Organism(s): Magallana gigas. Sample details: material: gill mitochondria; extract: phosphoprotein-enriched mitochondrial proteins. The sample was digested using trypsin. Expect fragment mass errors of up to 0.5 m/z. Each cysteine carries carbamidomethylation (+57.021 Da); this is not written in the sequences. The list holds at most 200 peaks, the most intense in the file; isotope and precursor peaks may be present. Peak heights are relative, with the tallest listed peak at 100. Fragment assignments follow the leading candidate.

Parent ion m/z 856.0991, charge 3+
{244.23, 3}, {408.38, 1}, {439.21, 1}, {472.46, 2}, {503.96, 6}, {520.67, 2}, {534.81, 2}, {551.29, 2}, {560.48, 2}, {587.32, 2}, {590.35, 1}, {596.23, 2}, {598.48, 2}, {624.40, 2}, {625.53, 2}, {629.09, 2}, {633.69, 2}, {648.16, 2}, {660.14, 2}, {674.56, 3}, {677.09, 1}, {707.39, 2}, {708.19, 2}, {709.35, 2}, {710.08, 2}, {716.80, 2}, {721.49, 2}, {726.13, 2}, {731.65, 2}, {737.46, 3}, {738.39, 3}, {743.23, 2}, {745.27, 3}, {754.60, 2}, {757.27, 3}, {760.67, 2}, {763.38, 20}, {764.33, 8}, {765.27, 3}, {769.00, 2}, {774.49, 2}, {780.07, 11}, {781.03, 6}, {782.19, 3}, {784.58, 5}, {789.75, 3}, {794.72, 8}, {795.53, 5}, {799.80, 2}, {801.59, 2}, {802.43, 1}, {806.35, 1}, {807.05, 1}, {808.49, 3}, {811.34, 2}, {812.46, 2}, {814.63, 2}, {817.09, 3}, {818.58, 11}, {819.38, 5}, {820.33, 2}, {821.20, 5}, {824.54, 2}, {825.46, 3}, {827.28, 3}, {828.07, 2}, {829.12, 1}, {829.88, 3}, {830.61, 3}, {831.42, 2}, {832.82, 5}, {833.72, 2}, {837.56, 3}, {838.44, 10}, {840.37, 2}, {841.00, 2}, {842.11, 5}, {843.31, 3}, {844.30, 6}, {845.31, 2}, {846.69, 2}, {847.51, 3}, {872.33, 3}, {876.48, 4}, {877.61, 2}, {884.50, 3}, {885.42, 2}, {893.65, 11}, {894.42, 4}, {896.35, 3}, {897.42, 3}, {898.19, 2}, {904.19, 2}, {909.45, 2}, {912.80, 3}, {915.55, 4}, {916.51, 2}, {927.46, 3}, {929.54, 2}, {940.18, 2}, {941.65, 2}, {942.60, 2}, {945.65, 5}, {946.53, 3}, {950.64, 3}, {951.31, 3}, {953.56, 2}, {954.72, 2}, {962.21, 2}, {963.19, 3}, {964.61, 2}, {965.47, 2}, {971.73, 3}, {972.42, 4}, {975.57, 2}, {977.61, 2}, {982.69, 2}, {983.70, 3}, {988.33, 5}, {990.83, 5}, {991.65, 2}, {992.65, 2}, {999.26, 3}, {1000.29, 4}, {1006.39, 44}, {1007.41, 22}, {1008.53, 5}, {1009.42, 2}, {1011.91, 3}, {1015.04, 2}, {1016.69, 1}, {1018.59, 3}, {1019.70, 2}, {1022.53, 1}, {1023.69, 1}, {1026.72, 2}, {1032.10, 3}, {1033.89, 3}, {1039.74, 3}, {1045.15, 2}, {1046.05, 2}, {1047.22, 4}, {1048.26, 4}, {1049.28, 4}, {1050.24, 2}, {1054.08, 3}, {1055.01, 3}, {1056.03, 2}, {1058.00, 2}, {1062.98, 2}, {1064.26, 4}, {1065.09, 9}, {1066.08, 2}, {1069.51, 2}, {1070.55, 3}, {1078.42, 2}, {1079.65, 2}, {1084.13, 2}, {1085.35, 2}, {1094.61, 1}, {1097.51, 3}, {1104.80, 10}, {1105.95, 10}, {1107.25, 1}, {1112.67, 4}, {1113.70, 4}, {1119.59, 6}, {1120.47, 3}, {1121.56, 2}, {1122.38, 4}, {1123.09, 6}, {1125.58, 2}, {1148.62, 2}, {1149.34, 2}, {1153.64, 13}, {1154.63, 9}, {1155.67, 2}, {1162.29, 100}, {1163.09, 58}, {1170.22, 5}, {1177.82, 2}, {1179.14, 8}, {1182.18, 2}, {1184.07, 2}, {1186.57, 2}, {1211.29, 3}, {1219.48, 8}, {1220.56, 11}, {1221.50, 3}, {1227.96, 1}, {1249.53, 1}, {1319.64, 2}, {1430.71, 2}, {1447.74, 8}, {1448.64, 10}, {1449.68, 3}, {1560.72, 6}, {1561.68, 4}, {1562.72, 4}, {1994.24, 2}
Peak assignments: y2 +PK 244.23, y8 909.45, y9 +P 1006.39, y10 +I 1119.59, y19(2+) 1065.09, y22(3+) +PLN 818.58, b6 624.40, b8 +LF 884.50, b11 +GYD 1219.48, b13 +VE 1447.74, b14 +I 1560.72, b20(2+) 1104.80, b21(2+) +D 1162.29, y21-H2O(3+) 780.07, b8+i 885.42, y9+i 1007.41, y10+i 1120.47, b14+i 1561.68
Sequence: LPLNGELFGYDVEIPDGHQIDPK (99%)
Modifications: none; Precursor mass error: +0.1 ppm; Observed mass: 2565.275 Da